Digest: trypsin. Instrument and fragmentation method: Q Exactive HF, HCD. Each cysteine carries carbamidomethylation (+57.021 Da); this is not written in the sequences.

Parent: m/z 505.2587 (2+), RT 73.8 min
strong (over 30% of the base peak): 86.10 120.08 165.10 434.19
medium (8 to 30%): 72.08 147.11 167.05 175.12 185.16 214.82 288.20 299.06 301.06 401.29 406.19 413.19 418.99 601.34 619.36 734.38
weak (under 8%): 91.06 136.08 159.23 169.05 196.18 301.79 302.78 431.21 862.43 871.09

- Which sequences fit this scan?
  1. FQDW(diox)LLR - 90%

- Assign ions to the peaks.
  y1 = 175.12; y2 = 288.20; y3 = 401.29; y4 = 619.36; y5 = 734.38; y6 = 862.43; y4-H2O = 601.34; imm L/I = 86.10; imm F = 120.08

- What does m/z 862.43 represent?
  m/z 862.43 is y6: the last 6 residues (QDWLLR), charge 1+.

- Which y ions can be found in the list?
  y1, y2, y3, y4, y5 and y6.

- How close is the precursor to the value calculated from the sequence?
  That is an error of 0.0 ppm, since the calculated m/z is 505.2587.